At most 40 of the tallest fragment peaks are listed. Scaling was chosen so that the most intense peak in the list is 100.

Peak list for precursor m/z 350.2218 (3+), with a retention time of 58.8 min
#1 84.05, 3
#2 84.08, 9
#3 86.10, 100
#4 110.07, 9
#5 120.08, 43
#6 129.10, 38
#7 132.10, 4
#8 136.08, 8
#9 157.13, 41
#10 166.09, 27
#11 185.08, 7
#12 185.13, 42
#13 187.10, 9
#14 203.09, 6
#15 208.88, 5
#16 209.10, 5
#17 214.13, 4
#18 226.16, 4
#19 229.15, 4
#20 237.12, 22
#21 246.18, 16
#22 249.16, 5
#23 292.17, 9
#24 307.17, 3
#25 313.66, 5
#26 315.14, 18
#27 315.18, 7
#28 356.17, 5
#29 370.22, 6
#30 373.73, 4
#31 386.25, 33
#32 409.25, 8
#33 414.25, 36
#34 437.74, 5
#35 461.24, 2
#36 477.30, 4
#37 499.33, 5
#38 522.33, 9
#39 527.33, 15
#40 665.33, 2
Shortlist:
1. GRTVILYKV: 0.99
Precursor error: -0.5 ppm | Matched intensity: 43% | Bond coverage: 6 of 8 | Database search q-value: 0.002 | Source protein: Nucleolar protein 11 (NOL11, Q9H8H0) | Position in protein: 40-48 | Protein's organism: Homo sapiens | Observed mass: 1047.644 Da | Stretches of unproven order: G1-R2, K8-V9
Assigned peaks:
#1 84.05, 3 ?
#2 84.08, 9 K-NH3 immonium
#3 86.10, 100 L/I immonium
#4 110.07, 9 ?
#5 120.08, 43 ?
#6 129.10, 38 ?
#7 132.10, 4 ?
#8 136.08, 8 Y immonium
#9 157.13, 41 ?
#10 166.09, 27 ?
#11 185.08, 7 ?
#12 185.13, 42 ?
#13 187.10, 9 ?
#14 203.09, 6 ?
#15 208.88, 5 ?
#16 209.10, 5 ?
#17 214.13, 4 b2
#18 226.16, 4 ?
#19 229.15, 4 y2-NH3
#20 237.12, 22 ?
#21 246.18, 16 y2
#22 249.16, 5 ?
#23 292.17, 9 ?
#24 307.17, 3 ?
#25 313.66, 5 ?
#26 315.14, 18 ?
#27 315.18, 7 b3
#28 356.17, 5 ?
#29 370.22, 6 ?
#30 373.73, 4 ?
#31 386.25, 33 a4
#32 409.25, 8 y3
#33 414.25, 36 b4
#34 437.74, 5 ?
#35 461.24, 2 ?
#36 477.30, 4 ?
#37 499.33, 5 a5
#38 522.33, 9 y4
#39 527.33, 15 b5
#40 665.33, 2 ?

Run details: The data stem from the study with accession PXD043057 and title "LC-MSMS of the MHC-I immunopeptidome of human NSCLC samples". Species sampled: Homo sapiens. Sample details: material: lung tumor tissue; clinical group: non-small cell lung carcinoma; extract: MHC class I immunoprecipitation (W6/32), eluted peptides. Note that the peptides were measured with no protease digestion. These spectra were measured on orbitrap.